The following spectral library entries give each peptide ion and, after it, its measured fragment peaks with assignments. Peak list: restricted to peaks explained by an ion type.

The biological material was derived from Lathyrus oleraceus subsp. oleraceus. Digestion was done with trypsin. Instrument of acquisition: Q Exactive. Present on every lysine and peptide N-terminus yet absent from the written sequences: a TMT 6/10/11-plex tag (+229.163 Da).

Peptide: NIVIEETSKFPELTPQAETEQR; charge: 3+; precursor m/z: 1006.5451
(120.081,6) F immonium
(158.092,5) y(1)-NH3
(175.119,19) y(1)
(199.108,4) int. TP
(226.119,16) int. PQ
(227.103,10) int. PE
(230.170,100) whole tag
(243.135,5) int. IE
(286.151,7) y(2)-NH3
(297.156,7) int. PQA
(303.177,30) y(2)
(316.218,15) a(1)
(340.186,4) int. PEL
(344.213,80) b(1)
(426.199,5) int. PQAE
(429.302,32) a(2)
(457.297,61) b(2)
(528.372,5) a(3)
(533.268,17) y(4)
(556.365,61) b(3)
(641.455,3) a(4)
(662.310,6) y(5)
(669.450,27) b(4)
(727.933,5) b(9)-H2O^2
(733.348,5) y(6)
(798.492,24) b(5)
(909.523,4) b(6)-H2O
(927.534,16) b(6)
(958.461,34) y(8)
(1028.583,4) b(7)
(1059.505,10) y(9)
(1172.592,11) y(10)
(1398.689,51) y(12)
(1444.880,19) a(9)
(1472.873,31) b(9)
(1545.761,16) y(13)
(1591.949,19) a(10)
(1619.948,24) b(10)
(1846.037,25) b(12)
How sure: 99%

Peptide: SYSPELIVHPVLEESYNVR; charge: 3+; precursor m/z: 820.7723
(110.072,72) H immonium
(136.076,9) Y immonium
(169.133,20) int. PV-CO
(175.119,25) y(1)
(197.128,17) int. PV
(227.102,8) int. PE
(230.170,51) whole tag
(235.119,7) int. HP
(243.134,6) int. EL
(310.213,5) int. PVL
(317.202,13) b(1)
(371.203,7) y(3)-NH3
(439.256,6) int. PVLE
(480.266,14) b(2)
(539.302,6) a(3)
(549.285,7) b(3)-H2O
(567.298,50) b(3)
(638.325,16) y(5)
(765.396,16) a(5)
(767.371,9) y(6)
(793.392,100) b(5)
(878.483,18) a(6)
(896.412,10) y(7)
(906.477,91) b(6)
(1009.494,22) y(8)
(1019.561,38) b(7)
(1108.566,10) y(9)
(1118.636,8) b(8)
(1205.618,72) y(10)
(1324.665,7) y(11)-H2O
(1342.681,9) y(11)
How sure: 99%

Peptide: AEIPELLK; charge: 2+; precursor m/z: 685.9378
(230.170,90) whole tag
(273.212,10) a(1)
(301.207,18) b(1)
(340.187,12) int. EIP
(359.249,3) y(1)-NH3
(376.276,36) y(1)
(402.255,27) a(2)
(430.250,100) b(2)
(489.360,14) y(2)
(515.339,19) a(3)
(543.334,31) b(3)
(602.443,11) y(3)
(731.490,5) y(4)
(769.429,16) b(5)
(828.538,43) y(5)
(854.516,3) a(6)
(882.511,4) b(6)
(1370.869,23) prec
How sure: 99%